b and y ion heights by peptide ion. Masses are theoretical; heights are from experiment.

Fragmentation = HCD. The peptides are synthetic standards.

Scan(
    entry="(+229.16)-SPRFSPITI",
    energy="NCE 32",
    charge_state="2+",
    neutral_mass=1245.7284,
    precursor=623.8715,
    data=[(1115.64,3,"b8"),(1014.59,16,"b7"),(930.54,13,"y8"),(804.46,5,"b5"),(717.42,2,"b4"),(570.36,4,"b3"),(558.32,100,"b8^2+"),(530.32,3,"y5"),(507.80,71,"b7^2+"),(451.26,8,"b6^2+"),(402.73,25,"b5^2+"),(359.22,5,"b4^2+"),(317.20,27,"b1"),(233.15,75,"y2"),(132.10,11,"y1")]
)

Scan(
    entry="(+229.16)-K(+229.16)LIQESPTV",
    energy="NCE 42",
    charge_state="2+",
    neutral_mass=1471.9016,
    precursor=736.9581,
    data=[(1157.73,6,"b6"),(1070.70,15,"b5"),(941.65,17,"b4"),(813.60,19,"b3"),(700.51,30,"b2"),(678.42,2,"b8^2+"),(627.89,4,"b7^2+"),(587.43,54,"b1"),(579.37,43,"b6^2+"),(535.85,99,"b5^2+"),(471.33,100,"b4^2+"),(403.22,6,"y4"),(316.19,53,"y3"),(219.13,54,"y2"),(118.09,3,"y1")]
)

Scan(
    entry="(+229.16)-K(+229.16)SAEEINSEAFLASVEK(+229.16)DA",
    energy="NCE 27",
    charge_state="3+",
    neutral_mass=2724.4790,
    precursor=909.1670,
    data=[(1664.89,1,"b11"),(1609.83,1,"y13"),(1517.82,2,"b10"),(1495.78,1,"y12"),(1446.78,1,"b9"),(1408.75,2,"y11"),(1279.71,8,"y10"),(1230.71,2,"b7"),(1208.67,14,"y9"),(1116.67,4,"b6"),(1082.58,5,"b16^2+"),(1061.60,20,"y8"),(1018.06,3,"b15^2+"),(1003.58,2,"b5"),(968.53,12,"b14^2+"),(948.52,55,"y7"),(925.01,52,"b13^2+"),(889.49,77,"b12^2+"),(877.48,58,"y6"),(874.54,1,"b4"),(832.95,100,"b11^2+"),(790.45,18,"y5"),(759.41,98,"b10^2+"),(723.90,47,"b9^2+"),(691.38,33,"y4"),(659.37,13,"b8^2+"),(615.86,13,"b7^2+"),(604.84,2,"y9^2+"),(587.43,1,"b1"),(562.34,13,"y3"),(558.84,11,"b6^2+"),(531.31,2,"y8^2+"),(502.29,10,"b5^2+"),(474.76,1,"y7^2+"),(437.77,4,"b4^2+")]
)

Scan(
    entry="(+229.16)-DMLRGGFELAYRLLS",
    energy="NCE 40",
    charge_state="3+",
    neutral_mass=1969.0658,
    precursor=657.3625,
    data=[(1319.70,3,"b10"),(1225.66,14,"y11"),(1168.64,3,"y10"),(1111.61,4,"y9"),(964.55,16,"y8"),(876.48,5,"b13^2+"),(835.50,38,"y7"),(813.45,37,"y14^2+"),(747.92,4,"y13^2+"),(741.88,30,"b11^2+"),(722.42,44,"y6"),(660.35,100,"b10^2+"),(651.38,37,"y5"),(624.83,68,"b9^2+"),(589.32,25,"b3"),(568.29,85,"b8^2+"),(503.77,7,"b7^2+"),(488.32,5,"y4"),(476.24,44,"b2"),(430.24,6,"b6^2+"),(401.73,3,"b5^2+"),(373.22,26,"b4^2+"),(345.20,45,"b1"),(219.13,11,"y2"),(106.05,5,"y1")]
)

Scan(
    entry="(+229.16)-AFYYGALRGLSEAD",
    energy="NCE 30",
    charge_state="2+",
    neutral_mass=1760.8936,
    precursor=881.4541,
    data=[(1461.70,33,"y13"),(1314.63,27,"y12"),(1151.57,28,"y11"),(1015.55,14,"b7"),(988.51,25,"y10"),(931.48,6,"y9"),(902.46,23,"b6"),(860.45,12,"y8"),(831.42,14,"b5"),(814.94,72,"b13^2+"),(779.42,100,"b12^2+"),(774.40,18,"b4"),(747.36,4,"y7"),(714.90,8,"b11^2+"),(671.38,14,"b10^2+"),(614.84,6,"b9^2+"),(611.34,32,"b3"),(586.33,35,"b8^2+"),(448.28,40,"b2"),(421.16,4,"y4"),(301.21,57,"b1"),(205.08,5,"y2"),(134.04,3,"y1")]
)

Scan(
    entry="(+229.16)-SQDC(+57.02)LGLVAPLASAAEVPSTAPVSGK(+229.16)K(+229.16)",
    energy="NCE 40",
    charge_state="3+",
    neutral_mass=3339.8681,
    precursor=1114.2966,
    data=[(1657.99,1,"y12"),(1528.95,3,"y11"),(1454.79,2,"b12"),(1429.88,50,"y10"),(1383.75,4,"b11"),(1332.83,9,"y9"),(1270.67,1,"b10"),(1245.79,6,"y8"),(1173.61,96,"b9"),(1144.75,14,"y7"),(1102.58,78,"b8"),(1073.71,59,"y6"),(1003.51,100,"b7"),(890.42,96,"b6"),(877.59,26,"y4"),(833.40,19,"b5"),(790.56,17,"y3"),(764.98,2,"y11^2+"),(733.53,8,"y2"),(720.32,23,"b4"),(715.44,22,"y10^2+"),(666.92,2,"y9^2+"),(623.40,2,"y8^2+"),(572.88,5,"y7^2+"),(560.29,29,"b3"),(537.36,17,"y6^2+"),(445.26,5,"b2"),(439.30,3,"y4^2+"),(395.78,2,"y3^2+"),(376.28,17,"y1"),(317.20,4,"b1")]
)

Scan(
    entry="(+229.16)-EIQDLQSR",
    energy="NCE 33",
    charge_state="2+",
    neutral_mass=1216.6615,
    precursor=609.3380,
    data=[(1043.56,11,"b7"),(956.53,15,"b6"),(859.46,24,"y7"),(828.47,24,"b5"),(746.38,9,"y6"),(715.38,100,"b4"),(618.32,5,"y5"),(503.29,88,"y4"),(472.30,13,"b2"),(390.21,2,"y3"),(359.21,25,"b1"),(262.15,4,"y2"),(175.12,22,"y1")]
)

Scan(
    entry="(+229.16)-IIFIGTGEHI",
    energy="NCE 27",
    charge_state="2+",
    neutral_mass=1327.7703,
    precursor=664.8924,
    data=[(1060.62,41,"b8"),(986.53,5,"y9"),(931.58,5,"b7"),(873.45,3,"y8"),(773.51,4,"b5"),(726.38,2,"y7"),(716.49,12,"b4"),(613.29,10,"y6"),(603.41,8,"b3"),(599.35,100,"b9^2+"),(556.27,3,"y5"),(456.34,8,"b2"),(455.22,5,"y4"),(398.20,4,"y3"),(343.25,12,"b1"),(269.16,50,"y2")]
)